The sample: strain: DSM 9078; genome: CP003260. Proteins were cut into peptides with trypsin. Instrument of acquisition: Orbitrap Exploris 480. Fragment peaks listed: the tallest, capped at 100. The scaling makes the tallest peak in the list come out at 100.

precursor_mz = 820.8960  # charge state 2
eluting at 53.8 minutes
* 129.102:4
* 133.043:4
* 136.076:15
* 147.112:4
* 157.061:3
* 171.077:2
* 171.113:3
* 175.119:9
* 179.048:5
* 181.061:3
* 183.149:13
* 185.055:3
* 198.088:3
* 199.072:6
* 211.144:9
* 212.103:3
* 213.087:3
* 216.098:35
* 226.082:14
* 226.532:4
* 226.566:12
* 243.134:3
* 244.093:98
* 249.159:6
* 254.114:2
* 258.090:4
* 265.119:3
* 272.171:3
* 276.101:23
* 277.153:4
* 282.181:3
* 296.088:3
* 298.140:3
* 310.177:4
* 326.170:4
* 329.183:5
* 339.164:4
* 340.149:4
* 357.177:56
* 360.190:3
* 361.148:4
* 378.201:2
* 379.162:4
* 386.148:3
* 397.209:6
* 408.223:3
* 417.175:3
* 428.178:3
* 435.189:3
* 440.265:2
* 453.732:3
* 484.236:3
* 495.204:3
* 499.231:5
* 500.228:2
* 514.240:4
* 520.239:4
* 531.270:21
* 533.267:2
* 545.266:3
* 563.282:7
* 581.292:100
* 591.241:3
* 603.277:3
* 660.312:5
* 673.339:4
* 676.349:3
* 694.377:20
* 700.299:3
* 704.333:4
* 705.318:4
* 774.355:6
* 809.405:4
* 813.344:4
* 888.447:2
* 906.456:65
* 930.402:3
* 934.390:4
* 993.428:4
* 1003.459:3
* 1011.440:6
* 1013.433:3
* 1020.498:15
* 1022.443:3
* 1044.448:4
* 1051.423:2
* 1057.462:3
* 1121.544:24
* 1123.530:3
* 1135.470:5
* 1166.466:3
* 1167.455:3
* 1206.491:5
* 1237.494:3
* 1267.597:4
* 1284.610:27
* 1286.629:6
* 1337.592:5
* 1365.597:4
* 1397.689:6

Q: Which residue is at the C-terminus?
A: That is lysine (K).

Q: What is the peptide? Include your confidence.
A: NEIYTNPDIPSSYK - 99%

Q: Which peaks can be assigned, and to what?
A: 147.112 y1 | 310.177 y2 | 397.209 y3 | 484.236 y4 | 581.292 y5 | 694.377 y6 | 809.405 y7 | 906.456 y8 | 453.732 y8^2 | 1020.498 y9 | 1121.544 y10 | 1284.610 y11 | 1397.689 y12 | 244.093 b2 | 357.177 b3 | 520.239 b4 | 129.102 y1-H2O | 563.282 y5-H2O | 888.447 y8-H2O | 226.082 b2-H2O | 339.164 b3-H2O | 340.149 b3-NH3 | 603.277 b5-H2O | 216.098 a2 | 329.183 a3 | 183.149 internal IP-CO | 211.144 internal IP | 212.103 internal NP | 213.087 internal PD | 243.134 internal EI | 249.159 internal IY-CO | 265.119 internal YT | 277.153 internal IY | 326.170 internal PDI | 360.190 internal IYT-H2O | 361.148 internal YTN-H2O | 378.201 internal IYT | 379.162 internal YTN | 428.178 internal TNPD | 435.189 internal PSSY | 136.076 Imm-Y

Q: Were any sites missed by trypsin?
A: Zero.

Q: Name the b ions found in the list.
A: b2, b3 and b4.

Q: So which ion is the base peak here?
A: mz=581.292; ion=y5; description=the last 5 residues (PSSYK), charge 1+